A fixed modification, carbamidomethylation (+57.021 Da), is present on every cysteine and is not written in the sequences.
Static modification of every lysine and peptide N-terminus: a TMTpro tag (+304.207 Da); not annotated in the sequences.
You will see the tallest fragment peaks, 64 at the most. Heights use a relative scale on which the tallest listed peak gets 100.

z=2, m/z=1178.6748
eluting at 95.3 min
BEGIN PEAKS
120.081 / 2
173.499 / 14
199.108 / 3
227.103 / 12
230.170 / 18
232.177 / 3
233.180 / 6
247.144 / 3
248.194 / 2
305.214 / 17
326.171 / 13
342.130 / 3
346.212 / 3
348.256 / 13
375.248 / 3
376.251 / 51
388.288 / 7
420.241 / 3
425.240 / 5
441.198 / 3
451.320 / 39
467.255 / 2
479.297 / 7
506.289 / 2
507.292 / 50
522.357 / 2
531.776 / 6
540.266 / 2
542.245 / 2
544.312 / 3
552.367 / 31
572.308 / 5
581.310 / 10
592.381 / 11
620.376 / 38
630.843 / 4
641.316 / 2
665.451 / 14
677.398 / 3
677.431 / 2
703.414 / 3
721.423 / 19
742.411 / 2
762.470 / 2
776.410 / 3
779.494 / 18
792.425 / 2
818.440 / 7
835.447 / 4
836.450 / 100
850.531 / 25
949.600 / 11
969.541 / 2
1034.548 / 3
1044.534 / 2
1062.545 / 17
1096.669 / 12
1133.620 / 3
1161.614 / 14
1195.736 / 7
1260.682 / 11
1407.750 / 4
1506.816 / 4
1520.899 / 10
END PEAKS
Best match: AMITDPEVVFVANLTK
Probability: 99%
Mods: only the fixed ones
Molecular formula: C95[13C]14H180N20[15N]4O30S
Error: -0.8 ppm
Explained intensity: 85%
Precursor neutral mass: 2355.335 Da
Peak identities:
BEGIN PEAKS
120.081 / 2 "imm F"
173.499 / 14 "unknown"
199.108 / 3 "PE-CO internal"
227.103 / 12 "PE internal"
230.170 / 18 "unknown"
232.177 / 3 "unknown"
233.180 / 6 "unknown"
247.144 / 3 "VF internal"
248.194 / 2 "unknown"
305.214 / 17 "whole tag"
326.171 / 13 "PEV internal"
342.130 / 3 "DPE internal"
346.212 / 3 "VVF internal"
348.256 / 13 "a1"
375.248 / 3 "unknown"
376.251 / 51 "b1"
388.288 / 7 "unknown"
420.241 / 3 "unknown"
425.240 / 5 "PEVV internal"
441.198 / 3 "DPEV internal"
451.320 / 39 "y1"
467.255 / 2 "unknown"
479.297 / 7 "a2"
506.289 / 2 "unknown"
507.292 / 50 "b2"
522.357 / 2 "unknown"
531.776 / 6 "unknown"
540.266 / 2 "unknown"
542.245 / 2 "unknown"
544.312 / 3 "unknown"
552.367 / 31 "y2"
572.308 / 5 "PEVVF internal"
581.310 / 10 "unknown"
592.381 / 11 "a3"
620.376 / 38 "b3"
630.843 / 4 "unknown"
641.316 / 2 "unknown"
665.451 / 14 "y3"
677.398 / 3 "unknown"
677.431 / 2 "unknown"
703.414 / 3 "b4-H2O"
721.423 / 19 "b4"
742.411 / 2 "unknown"
762.470 / 2 "y4-NH3"
776.410 / 3 "unknown"
779.494 / 18 "y4"
792.425 / 2 "unknown"
818.440 / 7 "b5-H2O"
835.447 / 4 "unknown"
836.450 / 100 "b5"
850.531 / 25 "y5"
949.600 / 11 "y6"
969.541 / 2 "unknown"
1034.548 / 3 "a7"
1044.534 / 2 "b7-H2O"
1062.545 / 17 "b7"
1096.669 / 12 "y7"
1133.620 / 3 "a8"
1161.614 / 14 "b8"
1195.736 / 7 "y8"
1260.682 / 11 "b9"
1407.750 / 4 "b10"
1506.816 / 4 "b11"
1520.899 / 10 "y11"
END PEAKS

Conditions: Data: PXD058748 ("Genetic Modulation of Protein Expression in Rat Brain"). Species of origin: Rattus norvegicus. Recorded for this sample: material: whole brain. Proteins were subjected to digestion with trypsin. Note that the data were acquired on Orbitrap Fusion with HCD fragmentation.